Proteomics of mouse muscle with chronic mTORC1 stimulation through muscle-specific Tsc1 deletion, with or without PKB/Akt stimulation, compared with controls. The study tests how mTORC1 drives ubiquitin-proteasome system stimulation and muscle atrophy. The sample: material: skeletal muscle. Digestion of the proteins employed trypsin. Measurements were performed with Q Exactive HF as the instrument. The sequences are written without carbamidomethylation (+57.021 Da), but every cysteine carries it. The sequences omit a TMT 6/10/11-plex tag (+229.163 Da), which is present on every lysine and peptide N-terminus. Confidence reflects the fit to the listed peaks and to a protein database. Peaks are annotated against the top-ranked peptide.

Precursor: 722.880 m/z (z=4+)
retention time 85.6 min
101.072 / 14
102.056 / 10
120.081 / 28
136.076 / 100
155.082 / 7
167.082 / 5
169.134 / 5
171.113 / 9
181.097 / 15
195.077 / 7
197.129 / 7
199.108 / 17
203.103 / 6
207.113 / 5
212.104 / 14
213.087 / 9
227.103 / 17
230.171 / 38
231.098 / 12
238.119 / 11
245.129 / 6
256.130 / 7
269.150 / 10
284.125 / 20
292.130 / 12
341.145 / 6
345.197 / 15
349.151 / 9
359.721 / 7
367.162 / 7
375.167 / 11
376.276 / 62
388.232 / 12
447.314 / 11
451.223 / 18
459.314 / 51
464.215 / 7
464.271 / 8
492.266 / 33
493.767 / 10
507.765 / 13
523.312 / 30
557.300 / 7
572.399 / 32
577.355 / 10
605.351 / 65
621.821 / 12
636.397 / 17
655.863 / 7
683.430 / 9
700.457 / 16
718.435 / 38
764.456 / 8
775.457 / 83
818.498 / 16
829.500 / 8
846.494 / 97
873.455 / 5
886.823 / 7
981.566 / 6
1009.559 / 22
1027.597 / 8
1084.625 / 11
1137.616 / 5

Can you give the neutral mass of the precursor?
2887.491 Da; that is (m/z − 1.00728) times 4.

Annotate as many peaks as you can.
376.276  y1 +K
523.312  y2 +M(ox)
636.397  y3 +L
764.456  y4 +Q
345.197  b1 +D
492.266  b2 +F
605.351  b3 +L
718.435  b4 +L
775.457  b5 +G
846.494  b6 +A
1009.559  b7 +Y
1137.616  b8 +Q
459.314  y2-CH4SO
572.399  y3-CH4SO
700.457  y4-CH4SO
829.500  y5-CH4SO
1027.597  y7-CH4SO
1084.625  y8-CH4SO
464.271  a2
577.355  a3
818.498  a6
981.566  a7
155.082  internal GP
171.113  internal LG
181.097  internal PT-H2O
199.108  internal PT
203.103  internal TE-CO
213.087  internal TE-H2O
227.103  internal PE
231.098  internal TE
238.119  internal GPT-H2O
245.129  internal FP
256.130  internal GPT
284.125  internal PEG
292.130  internal YQ
464.215  internal AYQT
101.072  imm(Q)
102.056  imm(E)
120.081  imm(F)
136.076  imm(Y)
230.171  tag ion

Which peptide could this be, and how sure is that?
DFLLGAYQTEFPEGPTEQLM(ox)K (high, 99%)

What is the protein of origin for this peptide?
Bifunctional epoxide hydrolase 2 (Ephx2, P34914), residues 35 to 55.

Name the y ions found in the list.
y1, y2, y3 and y4.

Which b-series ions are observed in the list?
b1, b2, b3, b4, b5, b6, b7 and b8.

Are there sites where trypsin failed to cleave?
Missed sites: 0.